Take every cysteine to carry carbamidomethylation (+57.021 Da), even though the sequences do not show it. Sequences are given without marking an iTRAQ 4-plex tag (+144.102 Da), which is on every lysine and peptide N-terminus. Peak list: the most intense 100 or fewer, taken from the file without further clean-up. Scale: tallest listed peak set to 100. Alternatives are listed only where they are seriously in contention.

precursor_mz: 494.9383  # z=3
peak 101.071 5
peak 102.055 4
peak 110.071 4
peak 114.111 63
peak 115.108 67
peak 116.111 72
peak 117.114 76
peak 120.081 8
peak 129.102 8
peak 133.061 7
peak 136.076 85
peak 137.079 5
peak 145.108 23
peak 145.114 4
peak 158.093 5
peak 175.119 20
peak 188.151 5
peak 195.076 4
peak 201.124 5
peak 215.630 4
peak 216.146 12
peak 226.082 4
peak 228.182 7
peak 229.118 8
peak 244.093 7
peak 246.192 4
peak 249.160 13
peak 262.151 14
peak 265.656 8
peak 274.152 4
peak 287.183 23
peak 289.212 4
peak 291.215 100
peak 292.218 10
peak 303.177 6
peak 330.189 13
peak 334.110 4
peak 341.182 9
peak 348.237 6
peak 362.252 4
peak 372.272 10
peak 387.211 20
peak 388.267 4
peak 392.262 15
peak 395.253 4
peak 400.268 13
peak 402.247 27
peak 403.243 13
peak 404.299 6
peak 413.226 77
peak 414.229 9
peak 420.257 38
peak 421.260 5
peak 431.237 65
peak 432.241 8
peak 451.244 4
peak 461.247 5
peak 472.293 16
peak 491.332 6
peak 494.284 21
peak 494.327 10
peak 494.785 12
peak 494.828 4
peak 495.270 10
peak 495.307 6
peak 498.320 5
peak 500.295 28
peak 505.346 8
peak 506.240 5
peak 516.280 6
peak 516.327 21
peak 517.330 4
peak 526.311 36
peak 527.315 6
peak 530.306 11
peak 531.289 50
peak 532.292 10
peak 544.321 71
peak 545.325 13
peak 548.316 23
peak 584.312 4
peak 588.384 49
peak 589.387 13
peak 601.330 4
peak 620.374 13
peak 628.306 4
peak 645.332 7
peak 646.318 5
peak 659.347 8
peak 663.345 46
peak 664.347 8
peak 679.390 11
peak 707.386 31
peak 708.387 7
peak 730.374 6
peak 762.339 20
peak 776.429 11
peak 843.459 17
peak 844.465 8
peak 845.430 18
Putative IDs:
1. ANTLYIDQEK [0.99]
Calculated monoisotopic mass: 1481.7969 Da | Error: -2.6 ppm | Bond coverage: 9 of 9 | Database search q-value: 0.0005 | Protein: Tektin-3 (Tekt3, Q6X6Z7) | Protein positions: 463-472 | Precursor neutral mass: 1481.793 Da | Order not shown by the fragments: none
Fragment matches: immonium Q at 101.071 | immonium E at 102.055 | reporter at 114.111 | reporter at 115.108 | reporter at 116.111 | reporter at 117.114 | immonium Y at 136.076 | immonium Y isotope at 137.079 | whole tag at 145.108 | a1 at 188.151 | internal-ID-CO at 201.124 | b1 at 216.146 | internal-ID at 229.118 | internal-DQ at 244.093 | y3-H2O(2+) at 265.656 | y1 at 291.215 | y1 isotope at 292.218 | b2 at 330.189 | y2-H2O at 402.247 | a3 at 403.243 | b3-H2O at 413.226 | b3-H2O isotope at 414.229 | y2 at 420.257 | y2 isotope at 421.260 | b3 at 431.237 | b3 isotope at 432.241 | y6-H2O(2+) at 461.247 | a4 at 516.327 | a4 isotope at 517.330 | b4-H2O at 526.311 | b4-H2O isotope at 527.315 | y3-H2O at 530.306 | y3-NH3 at 531.289 | y3-NH3 isotope at 532.292 | b4 at 544.321 | b4 isotope at 545.325 | y3 at 548.316 | y4-H2O at 645.332 | y4-NH3 at 646.318 | y4 at 663.345 | y4 isotope at 664.347 | a5 at 679.390 | b5 at 707.386 | b5 isotope at 708.387 | y5 at 776.429

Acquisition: Sample: Mus musculus. Sample details: material: sperm; itraq mix: Cmtm4 knockout and wild type. Enzymatic digestion was performed using trypsin. Instrument: Q Exactive.